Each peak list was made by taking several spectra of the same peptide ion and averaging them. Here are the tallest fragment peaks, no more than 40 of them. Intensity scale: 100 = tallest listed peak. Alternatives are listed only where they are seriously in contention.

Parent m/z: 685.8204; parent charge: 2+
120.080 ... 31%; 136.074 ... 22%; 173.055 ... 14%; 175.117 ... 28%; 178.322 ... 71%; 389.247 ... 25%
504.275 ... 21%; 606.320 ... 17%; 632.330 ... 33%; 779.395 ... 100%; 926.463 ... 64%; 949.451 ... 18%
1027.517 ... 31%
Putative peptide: DGGNTFFQDTIR
Assignment confidence: 0.99
Other contenders: none close
Molecular formula: C59H87N17O21
Matched intensity: 73%
Taxon: Escherichia coli
Order not fixed by the main ion series: D1-G2, G3-N4, T10-I11
Fragment assignments: y6 779.395; y7 926.463; y5 632.330; F immonium 120.080; y8 1027.517; y1 175.117; y3 389.247; y4 504.275; b2 173.055

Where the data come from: The sample originates from Escherichia coli. The method of fragmentation was HCD.